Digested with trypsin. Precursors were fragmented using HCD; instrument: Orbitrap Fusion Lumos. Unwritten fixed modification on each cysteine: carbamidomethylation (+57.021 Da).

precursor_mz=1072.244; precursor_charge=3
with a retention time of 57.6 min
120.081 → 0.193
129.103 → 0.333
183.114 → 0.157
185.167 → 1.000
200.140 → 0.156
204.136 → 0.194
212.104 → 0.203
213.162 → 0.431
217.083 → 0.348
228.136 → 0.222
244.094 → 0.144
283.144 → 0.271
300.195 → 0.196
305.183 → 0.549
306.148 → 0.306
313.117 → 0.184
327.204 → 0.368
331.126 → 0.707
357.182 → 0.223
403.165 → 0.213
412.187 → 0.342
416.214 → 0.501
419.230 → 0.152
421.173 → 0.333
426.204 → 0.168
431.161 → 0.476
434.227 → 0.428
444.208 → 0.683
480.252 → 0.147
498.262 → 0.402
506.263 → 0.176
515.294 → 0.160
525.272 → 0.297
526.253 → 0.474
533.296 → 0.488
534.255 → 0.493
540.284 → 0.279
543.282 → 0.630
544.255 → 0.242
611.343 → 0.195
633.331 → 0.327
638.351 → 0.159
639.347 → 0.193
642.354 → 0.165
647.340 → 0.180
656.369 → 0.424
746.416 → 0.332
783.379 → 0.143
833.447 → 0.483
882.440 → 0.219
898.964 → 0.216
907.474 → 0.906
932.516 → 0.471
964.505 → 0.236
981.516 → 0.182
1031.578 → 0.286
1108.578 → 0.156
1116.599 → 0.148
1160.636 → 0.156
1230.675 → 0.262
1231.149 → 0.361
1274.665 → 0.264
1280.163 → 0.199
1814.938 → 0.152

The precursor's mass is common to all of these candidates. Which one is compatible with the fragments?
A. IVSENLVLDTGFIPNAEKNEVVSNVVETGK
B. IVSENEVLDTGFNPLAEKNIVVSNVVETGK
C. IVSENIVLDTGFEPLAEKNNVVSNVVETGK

Chosen: A (IVSENLVLDTGFIPNAEKNEVVSNVVETGK).

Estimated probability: 99%
Peak identities:
185.167: a_2
907.474: y_17++
331.126: internal SEN
543.282: b_5
305.183: y_3
416.214: y_4-H2O
533.296: y_5
833.447: y_8
526.253: b_5-NH3
932.516: y_9
213.162: b_2
434.227: y_4
656.369: b_6
327.204: internal NLV
217.083: internal SE
412.187: internal PNAE
129.103: y_1-H2O
421.173: internal DTGF
746.416: y_7
306.148: internal TGF
525.272: b_5-H2O
1031.578: y_10
540.284: internal PNAEK
283.144: internal PNA
1274.665: y_12
357.182: internal ENL
228.136: internal NL
898.964: y_17-NH3++
212.104: internal PN
1280.163: y_24++
300.195: b_3
204.136: y_2
120.081: imm. F
639.347: b_6-NH3
313.117: internal SEN-H2O
515.294: y_5-H2O
638.351: b_6-H2O
200.140: internal NL-CO
1160.636: y_11
419.230: internal TGFI
1116.599: y_21++
244.094: internal EN